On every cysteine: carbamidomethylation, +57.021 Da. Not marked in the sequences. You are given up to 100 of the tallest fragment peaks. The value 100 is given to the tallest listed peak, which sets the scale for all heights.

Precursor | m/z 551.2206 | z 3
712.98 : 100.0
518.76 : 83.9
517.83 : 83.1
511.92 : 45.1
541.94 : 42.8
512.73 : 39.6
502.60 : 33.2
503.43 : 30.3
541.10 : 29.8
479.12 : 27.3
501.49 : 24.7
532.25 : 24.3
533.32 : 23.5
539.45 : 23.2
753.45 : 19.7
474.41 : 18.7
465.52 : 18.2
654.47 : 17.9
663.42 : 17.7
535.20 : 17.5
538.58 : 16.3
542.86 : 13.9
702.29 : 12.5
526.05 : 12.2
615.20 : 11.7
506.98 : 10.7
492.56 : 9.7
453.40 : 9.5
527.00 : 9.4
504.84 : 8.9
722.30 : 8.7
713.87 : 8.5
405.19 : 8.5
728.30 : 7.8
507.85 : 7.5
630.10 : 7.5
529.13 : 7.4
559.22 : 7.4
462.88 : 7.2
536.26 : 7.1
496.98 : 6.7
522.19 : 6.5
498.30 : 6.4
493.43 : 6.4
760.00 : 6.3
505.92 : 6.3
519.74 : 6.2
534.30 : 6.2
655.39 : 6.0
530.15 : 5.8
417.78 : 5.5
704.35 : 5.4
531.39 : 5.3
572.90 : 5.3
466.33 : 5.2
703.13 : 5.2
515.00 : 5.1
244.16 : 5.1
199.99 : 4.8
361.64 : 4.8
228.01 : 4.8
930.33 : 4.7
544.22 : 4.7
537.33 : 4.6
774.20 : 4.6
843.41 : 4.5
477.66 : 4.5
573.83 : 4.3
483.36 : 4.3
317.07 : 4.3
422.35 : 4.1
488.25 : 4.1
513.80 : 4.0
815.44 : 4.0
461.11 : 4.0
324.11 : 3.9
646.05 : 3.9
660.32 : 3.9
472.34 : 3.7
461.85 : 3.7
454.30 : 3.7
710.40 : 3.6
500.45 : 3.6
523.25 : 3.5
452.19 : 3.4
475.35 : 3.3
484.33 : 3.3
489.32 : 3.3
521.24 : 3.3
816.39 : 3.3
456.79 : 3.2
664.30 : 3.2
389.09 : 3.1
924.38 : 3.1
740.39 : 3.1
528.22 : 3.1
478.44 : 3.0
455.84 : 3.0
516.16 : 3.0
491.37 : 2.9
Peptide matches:
1. RDTDAYSDLS[Phospho]DGEK (98%)
Precursor mass error: -0.6 ppm; Protein: Protein FAM131B (Fam131b, Q3TY60); Protein positions: 108-121; Taxon: Mus musculus; Residues whose order the peaks leave open: R1-D4, S10-E13
Fragment matches: b7^2 at 405.19, y8^2 at 465.52, b4 at 488.25, prec-98^3 at 518.76, b5-18 at 541.10, b5 at 559.22, y5 at 615.20, b6 at 722.30, y6 at 728.30, b13^2 at 753.45, y7 at 843.41, b8 at 924.38, y8 at 930.33

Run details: Source species: Mus musculus. Experimental condition: material: hippocampus; time: 9 months of age; extract: TiO2-enriched phosphopeptides. Digestion: trypsin. The measurements used LTQ Orbitrap Elite as the mass spectrometer and CID for fragmentation. MS2 resolution: low (0.5 m/z tolerance).